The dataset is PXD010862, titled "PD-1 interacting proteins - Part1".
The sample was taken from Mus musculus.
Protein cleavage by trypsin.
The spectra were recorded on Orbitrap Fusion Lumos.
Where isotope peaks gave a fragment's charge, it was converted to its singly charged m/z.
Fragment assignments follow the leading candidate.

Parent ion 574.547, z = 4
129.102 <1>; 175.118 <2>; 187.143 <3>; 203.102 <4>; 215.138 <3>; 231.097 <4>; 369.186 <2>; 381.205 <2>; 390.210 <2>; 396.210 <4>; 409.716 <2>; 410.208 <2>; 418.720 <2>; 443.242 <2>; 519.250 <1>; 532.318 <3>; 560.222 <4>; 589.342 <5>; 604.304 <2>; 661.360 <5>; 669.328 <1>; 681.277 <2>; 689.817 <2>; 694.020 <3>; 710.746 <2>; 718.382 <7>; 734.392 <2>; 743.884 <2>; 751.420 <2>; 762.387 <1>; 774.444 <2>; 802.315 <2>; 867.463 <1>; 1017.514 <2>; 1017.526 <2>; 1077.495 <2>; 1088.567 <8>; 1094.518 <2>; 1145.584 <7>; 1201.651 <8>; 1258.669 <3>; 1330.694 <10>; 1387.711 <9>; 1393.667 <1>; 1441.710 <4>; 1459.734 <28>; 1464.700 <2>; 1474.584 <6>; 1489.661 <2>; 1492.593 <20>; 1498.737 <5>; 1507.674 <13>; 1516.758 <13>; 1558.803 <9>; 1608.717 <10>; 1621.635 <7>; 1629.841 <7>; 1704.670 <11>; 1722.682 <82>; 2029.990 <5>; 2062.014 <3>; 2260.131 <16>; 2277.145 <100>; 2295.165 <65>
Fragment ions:
175.118	y1 +R
532.318	y4 +QTK
661.360	y5 +E
774.444	y6 +L
1017.526	y8 +DQ
1088.567	y9 +A
1201.651	y10 +L
1330.694	y11 +E
1459.734	y12 +E
1558.803	y13 +V
1629.841	y14 +A
369.186	b6(2+)
418.720	b7(2+) +V
1094.518	b9 +EE
604.304	b10(2+) +L
1393.667	b12 +AD
443.242	y7-NH3(2+)
409.716	b7-H2O(2+)
410.208	b7-NH3(2+)
1077.495	b9-NH3
2295.165	p
Potential peptides:
1. QKH(+57.02)SQAVEELADQLEQTKR: 0.30
2. QK(+57.02)HSQAVEELADQLEQTKR: 0.20
3. (+57.02)-QKHSQAVEELADQLEQTKR: 0.15
4. anything else: 0.35
Precursor neutral mass: 2294.159 Da